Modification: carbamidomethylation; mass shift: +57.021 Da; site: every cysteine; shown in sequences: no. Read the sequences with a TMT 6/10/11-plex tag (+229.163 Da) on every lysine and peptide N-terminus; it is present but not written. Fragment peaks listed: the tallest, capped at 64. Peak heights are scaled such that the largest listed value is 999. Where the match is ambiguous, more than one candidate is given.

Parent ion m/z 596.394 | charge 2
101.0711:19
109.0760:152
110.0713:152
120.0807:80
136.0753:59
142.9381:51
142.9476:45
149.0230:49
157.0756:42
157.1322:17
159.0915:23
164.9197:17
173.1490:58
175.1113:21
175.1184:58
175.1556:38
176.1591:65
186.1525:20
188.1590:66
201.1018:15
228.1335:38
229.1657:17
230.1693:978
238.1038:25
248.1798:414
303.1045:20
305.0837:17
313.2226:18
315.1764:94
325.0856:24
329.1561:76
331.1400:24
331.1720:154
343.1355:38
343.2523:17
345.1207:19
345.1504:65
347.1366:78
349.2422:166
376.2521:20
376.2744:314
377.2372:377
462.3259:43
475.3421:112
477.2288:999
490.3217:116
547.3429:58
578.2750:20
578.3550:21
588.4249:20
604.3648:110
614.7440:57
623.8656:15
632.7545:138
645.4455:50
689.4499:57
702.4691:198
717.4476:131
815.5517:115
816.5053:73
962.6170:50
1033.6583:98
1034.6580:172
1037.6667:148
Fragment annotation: y_1 +K (376.2744), y_2 +V (475.3421), y_3 +L (588.4249), y_4 +G (645.4455), y_5 +G (702.4691), y_6 +L (815.5517), b_1 +F (377.2372), b_2 +L (490.3217), b_3 +G (547.3429), b_4 +G (604.3648), b_5 +L (717.4476), a_1 (349.2422), a_2 (462.3259), a_5 (689.4499), int LGG (228.1335), F immonium (120.0807), cleaved tag (230.1693)
Putative peptide: FLGGLVK, firm
Modified residues: only the fixed ones | Elemental formula: C52[13C]8H100N10[15N]2O12 | Theoretical neutral mass: 1190.7793 Da | Matched intensity: 43% | Bond coverage: 6 of 6 | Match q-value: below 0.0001 | Organism: Mus musculus

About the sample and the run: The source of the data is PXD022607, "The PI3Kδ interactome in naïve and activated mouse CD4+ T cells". Taxonomy: Mus musculus. For digestion, trypsin was used. Recorded with HCD fragmentation (instrument: Q Exactive Plus).